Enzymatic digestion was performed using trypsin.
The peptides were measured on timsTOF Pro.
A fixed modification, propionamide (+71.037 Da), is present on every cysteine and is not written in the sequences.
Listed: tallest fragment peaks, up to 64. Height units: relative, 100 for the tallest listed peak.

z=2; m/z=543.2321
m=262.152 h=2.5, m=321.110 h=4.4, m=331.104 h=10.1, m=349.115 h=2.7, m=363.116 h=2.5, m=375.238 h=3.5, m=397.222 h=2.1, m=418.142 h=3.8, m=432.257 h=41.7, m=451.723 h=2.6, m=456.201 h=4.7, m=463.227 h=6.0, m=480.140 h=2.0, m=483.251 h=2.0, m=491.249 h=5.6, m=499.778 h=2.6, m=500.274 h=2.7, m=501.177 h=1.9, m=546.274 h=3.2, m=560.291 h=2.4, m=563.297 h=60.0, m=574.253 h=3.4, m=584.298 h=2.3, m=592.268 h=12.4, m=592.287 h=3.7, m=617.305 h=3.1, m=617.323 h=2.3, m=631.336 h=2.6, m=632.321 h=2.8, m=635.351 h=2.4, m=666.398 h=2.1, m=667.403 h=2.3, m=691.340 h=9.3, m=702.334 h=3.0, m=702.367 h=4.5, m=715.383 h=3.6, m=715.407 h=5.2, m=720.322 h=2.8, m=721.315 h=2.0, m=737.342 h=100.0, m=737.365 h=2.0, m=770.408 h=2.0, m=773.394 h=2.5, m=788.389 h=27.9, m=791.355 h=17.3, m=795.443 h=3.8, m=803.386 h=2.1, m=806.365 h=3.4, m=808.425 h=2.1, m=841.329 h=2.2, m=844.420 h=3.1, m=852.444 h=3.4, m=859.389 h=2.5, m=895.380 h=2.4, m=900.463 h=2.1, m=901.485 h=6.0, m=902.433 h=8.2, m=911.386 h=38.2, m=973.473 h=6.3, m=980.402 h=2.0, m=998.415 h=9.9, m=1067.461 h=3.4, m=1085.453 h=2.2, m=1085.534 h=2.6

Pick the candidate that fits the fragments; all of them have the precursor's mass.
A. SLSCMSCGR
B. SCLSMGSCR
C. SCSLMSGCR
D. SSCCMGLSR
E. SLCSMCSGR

Best fit: D
Tally of matched b and y ions: 1 for A, 1 for B, 3 for C, 9 for D and 1 for E.

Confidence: confident, 99%
Annotation: 262.152 [y2 +SR], 375.238 [y3 +L], 432.257 [y4 +G], 563.297 [y5 +M], 737.342 [y6 +C], 911.386 [y7 +C], 456.201 [y7^2+], 998.415 [y8 +S], 349.115 [b3 +SSC], 546.274 [y5-17], 720.322 [y6-17], 980.402 [y8-18], 331.104 [b3-18], 1085.453 [p], 363.116 [internal-CMG], 480.140 [internal-CCM]